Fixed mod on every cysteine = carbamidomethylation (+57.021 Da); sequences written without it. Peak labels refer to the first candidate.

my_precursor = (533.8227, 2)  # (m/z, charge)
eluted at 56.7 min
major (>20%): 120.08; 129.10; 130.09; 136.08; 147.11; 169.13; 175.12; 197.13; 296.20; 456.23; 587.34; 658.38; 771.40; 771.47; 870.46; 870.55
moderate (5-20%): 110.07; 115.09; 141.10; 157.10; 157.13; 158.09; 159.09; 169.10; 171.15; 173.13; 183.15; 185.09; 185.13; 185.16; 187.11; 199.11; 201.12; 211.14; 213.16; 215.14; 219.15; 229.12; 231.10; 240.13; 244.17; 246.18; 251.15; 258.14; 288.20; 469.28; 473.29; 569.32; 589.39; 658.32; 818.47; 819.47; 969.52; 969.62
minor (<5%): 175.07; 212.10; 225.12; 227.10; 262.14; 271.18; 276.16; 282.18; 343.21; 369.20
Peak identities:
ion	m/z
a2	169.13
b2	197.13
y1	175.12
b3	296.20
y1-NH3	158.09
y2	288.20
y4	473.29
y2-NH3	271.18
Peptide: PVVLANGQIR
How sure: very strong, 99%
Mods: none; Calculated mass: 1065.6295 Da; Precursor error: +1.3 ppm; Explained intensity: 27%; Protein: IgGFc-binding protein (FCGBP, Q9Y6R7); Organism: Homo sapiens

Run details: The sample derives from Homo sapiens. Recorded for this sample: clinical group: histologically normal; time: adult; material: colon; extract: SDS-PAGE gel protein fractionation; method: gel fractionation, LTQ Orbitrap Elite; fraction: 12. Fragmentation was done with HCD.